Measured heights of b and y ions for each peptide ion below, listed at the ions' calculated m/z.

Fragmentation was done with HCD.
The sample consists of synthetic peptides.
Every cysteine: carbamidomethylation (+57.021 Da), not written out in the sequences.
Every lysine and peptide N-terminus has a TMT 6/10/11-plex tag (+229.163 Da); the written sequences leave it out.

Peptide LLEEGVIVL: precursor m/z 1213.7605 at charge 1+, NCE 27
> 343.254 8 <b1>
> 456.338 12 <b2>
> 585.381 20 <b3>
> 714.424 27 <b4>
> 771.445 20 <b5>
> 870.513 86 <b6>
> 871.513 1 <y8>
> 983.597 100 <b7>
> 1082.666 86 <b8>

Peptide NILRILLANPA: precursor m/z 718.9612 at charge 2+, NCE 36
> 187.108 95 <y2>
> 301.151 9 <y3>
> 344.213 10 <b1>
> 420.287 4 <b5++>
> 457.297 7 <b2>
> 476.829 14 <b6++>
> 533.371 20 <b7++>
> 568.889 32 <b8++>
> 570.381 4 <b3>
> 625.911 100 <b9++>
> 674.437 16 <b10++>
> 711.440 1 <y7>
> 726.482 4 <b4>
> 839.566 2 <b5>
> 867.541 2 <y8>
> 952.651 5 <b6>
> 980.625 5 <y9>
> 1065.735 8 <b7>
> 1093.709 6 <y10>
> 1136.772 14 <b8>
> 1250.815 39 <b9>

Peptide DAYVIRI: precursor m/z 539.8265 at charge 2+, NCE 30
> 132.102 4 <y1>
> 288.203 6 <y2>
> 345.197 36 <b1>
> 401.287 3 <y3>
> 416.234 9 <b2>
> 474.279 100 <b6++>
> 500.355 3 <y4>
> 579.298 24 <b3>
> 663.419 6 <y5>
> 678.366 57 <b4>
> 734.456 31 <y6>
> 791.450 25 <b5>

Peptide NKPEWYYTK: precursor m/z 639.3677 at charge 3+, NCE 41
> 344.213 65 <b1>
> 351.239 36 <b2++>
> 376.276 91 <y1>
> 399.766 5 <b3++>
> 464.287 100 <b4++>
> 477.323 86 <y2>
> 557.326 44 <b5++>
> 638.858 43 <b6++>
> 640.387 80 <y3>
> 701.471 22 <b2>
> 720.390 6 <b7++>
> 770.914 2 <b8++>
> 786.945 5 <y8++>
> 798.524 2 <b3>
> 803.450 51 <y4>
> 927.566 23 <b4>
> 989.529 25 <y5>
> 1113.646 8 <b5>
> 1118.572 15 <y6>
> 1215.625 29 <y7>
> 1276.709 5 <b6>

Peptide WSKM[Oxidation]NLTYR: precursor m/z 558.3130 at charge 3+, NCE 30
> 175.119 100 <y1>
> 338.182 10 <y2>
> 416.250 18 <b1>
> 430.773 22 <b3++>
> 439.230 7 <y3>
> 504.291 13 <b4++>
> 561.312 23 <b5++>
> 617.855 27 <b6++>
> 629.345 25 <y8++>
> 666.357 10 <y5>
> 668.378 55 <b7++>
> 749.910 40 <b8++>

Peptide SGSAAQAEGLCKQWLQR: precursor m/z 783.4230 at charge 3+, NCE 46
> 175.119 49 <y1>
> 303.178 13 <y2>
> 317.202 16 <b1>
> 374.224 17 <b2>
> 416.262 10 <y3>
> 461.256 53 <b3>
> 532.293 100 <b4>
> 602.341 23 <y4>
> 603.330 66 <b5>
> 709.400 9 <y9++>
> 730.399 17 <y5>
> 731.389 47 <b6>
> 802.426 16 <b7>
> 873.964 4 <b13++>
> 931.468 15 <b8>
> 988.490 18 <b9>
> 1016.533 4 <y16++>
> 1101.574 6 <b10>
> 1546.836 3 <y10>

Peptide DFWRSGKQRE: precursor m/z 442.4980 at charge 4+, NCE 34
> 148.060 6 <y1>
> 345.197 78 <b1>
> 417.727 11 <b4++>
> 423.753 17 <y5++>
> 425.909 6 <y8+++>
> 445.924 22 <b7+++>
> 467.269 72 <y6++>
> 474.932 100 <y9+++>
> 488.610 28 <b8+++>
> 492.266 39 <b2>

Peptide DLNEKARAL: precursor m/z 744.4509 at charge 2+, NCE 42
> 132.102 1 <y1>
> 203.139 3 <y2>
> 345.197 100 <b1>
> 359.240 13 <y3>
> 394.271 11 <y5++>
> 430.277 31 <y4>
> 458.281 19 <b2>
> 458.793 2 <y6++>
> 515.814 33 <y7++>
> 529.816 10 <b5++>
> 565.335 12 <b6++>
> 572.356 73 <y8++>
> 643.385 23 <b7++>
> 678.904 9 <b8++>
> 701.367 24 <b4>
> 787.535 23 <y5>
> 916.578 7 <y6>
> 1030.621 23 <y7>
> 1058.625 2 <b5>
> 1143.705 46 <y8>